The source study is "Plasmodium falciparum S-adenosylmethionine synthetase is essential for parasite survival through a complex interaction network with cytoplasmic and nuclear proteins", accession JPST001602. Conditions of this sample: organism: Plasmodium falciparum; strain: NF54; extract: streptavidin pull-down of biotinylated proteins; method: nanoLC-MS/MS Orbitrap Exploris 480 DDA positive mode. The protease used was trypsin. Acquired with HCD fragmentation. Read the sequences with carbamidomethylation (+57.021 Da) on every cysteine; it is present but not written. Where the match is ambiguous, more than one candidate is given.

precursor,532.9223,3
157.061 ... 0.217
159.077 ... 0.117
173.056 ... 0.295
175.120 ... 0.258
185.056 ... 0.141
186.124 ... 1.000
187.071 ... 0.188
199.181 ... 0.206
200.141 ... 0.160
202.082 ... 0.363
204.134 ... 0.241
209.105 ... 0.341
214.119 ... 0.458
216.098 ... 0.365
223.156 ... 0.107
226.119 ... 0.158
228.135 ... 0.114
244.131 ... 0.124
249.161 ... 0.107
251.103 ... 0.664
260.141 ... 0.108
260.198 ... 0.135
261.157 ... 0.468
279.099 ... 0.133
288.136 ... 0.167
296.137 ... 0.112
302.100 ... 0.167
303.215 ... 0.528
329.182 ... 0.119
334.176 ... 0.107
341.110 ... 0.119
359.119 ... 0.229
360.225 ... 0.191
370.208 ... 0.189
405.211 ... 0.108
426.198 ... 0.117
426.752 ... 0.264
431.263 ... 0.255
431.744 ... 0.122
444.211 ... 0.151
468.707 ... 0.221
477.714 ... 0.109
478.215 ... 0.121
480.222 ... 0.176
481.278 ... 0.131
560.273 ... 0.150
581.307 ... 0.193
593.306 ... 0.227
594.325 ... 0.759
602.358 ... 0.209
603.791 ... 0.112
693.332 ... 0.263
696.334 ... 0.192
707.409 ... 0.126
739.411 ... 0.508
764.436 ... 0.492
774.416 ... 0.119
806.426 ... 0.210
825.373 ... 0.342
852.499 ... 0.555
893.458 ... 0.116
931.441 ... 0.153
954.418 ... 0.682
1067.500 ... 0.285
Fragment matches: {"954.418": "y7+", "303.215": "y2+", "202.082": "b2+", "825.373": "y6+", "1067.500": "y8+", "175.120": "y1+", "468.707": "y7-H2O++", "581.307": "y4+", "696.334": "y5+", "185.056": "b2-NH3+", "478.215": "y7++ isotope", "329.182": "internal TNL", "477.714": "y7++"}
Proposed peptides:
* SNTNLIEEDYDKR [confident]
Mass error: +1.5 ppm; Explained intensity: 22%; Backbone bonds with an ion: 8 of 12; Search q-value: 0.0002; Precursor neutral mass: 1595.745 Da; Order taken from the database: S1-N2, T3-L5, Y10-D11